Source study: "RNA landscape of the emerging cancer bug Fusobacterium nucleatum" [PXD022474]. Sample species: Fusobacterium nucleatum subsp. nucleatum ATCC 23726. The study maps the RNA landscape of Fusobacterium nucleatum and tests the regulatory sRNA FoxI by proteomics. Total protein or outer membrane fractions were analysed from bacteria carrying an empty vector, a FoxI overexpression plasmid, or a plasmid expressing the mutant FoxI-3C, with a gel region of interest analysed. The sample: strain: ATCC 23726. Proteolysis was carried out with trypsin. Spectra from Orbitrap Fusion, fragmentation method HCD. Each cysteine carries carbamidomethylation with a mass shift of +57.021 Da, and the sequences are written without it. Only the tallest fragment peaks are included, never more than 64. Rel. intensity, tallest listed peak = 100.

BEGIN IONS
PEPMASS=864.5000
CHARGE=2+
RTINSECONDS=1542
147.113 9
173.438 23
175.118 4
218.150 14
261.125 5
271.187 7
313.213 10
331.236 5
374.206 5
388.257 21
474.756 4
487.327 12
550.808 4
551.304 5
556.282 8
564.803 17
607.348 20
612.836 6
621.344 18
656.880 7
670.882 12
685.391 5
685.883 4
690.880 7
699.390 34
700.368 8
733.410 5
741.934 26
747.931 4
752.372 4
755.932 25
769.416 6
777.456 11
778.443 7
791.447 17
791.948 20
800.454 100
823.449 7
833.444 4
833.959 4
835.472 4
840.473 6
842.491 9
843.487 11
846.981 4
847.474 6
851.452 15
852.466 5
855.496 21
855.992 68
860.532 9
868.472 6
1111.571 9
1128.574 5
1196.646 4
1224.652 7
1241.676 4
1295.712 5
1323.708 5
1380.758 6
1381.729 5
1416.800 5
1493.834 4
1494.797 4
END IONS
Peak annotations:
y1: 147.113
y2: 218.150
PY internal: 261.125
b2: 313.213
y3: 331.236
PYI internal: 374.206
y4: 388.257
b9-NH3++: 474.756
y5: 487.327
b5-NH3: 551.304
b10-NH3++: 556.282
b10++: 564.803
b11-NH3++: 612.836
b11++: 621.344
b12++: 670.882
b13-NH3++: 690.880
b13++: 699.390
b7-NH3: 752.372
b14++: 755.932
b7: 769.416
y15-H2O++: 777.456
b15++: 791.447
b15++ isotope: 791.948
y8-NH3: 843.487
b8-NH3: 851.452
p-H2O++: 855.496
p-NH3++: 855.992
y8: 860.532
b8: 868.472
b10-NH3: 1111.571
b10: 1128.574
b11-NH3: 1224.652
b11: 1241.676
b12-NH3: 1323.708
b13-NH3: 1380.758
b14-NH3: 1493.834
Sequences that fit: {"RRPGTSNVPYIVGLAK": 0.99}
PTMs: none | Monoisotopic mass: 1726.9842 Da | Precursor error: +0.7 ppm | Matched intensity: 60% | Backbone bonds with an ion: 9 of 15 | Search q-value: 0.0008 | Protein's organism: Fusobacterium nucleatum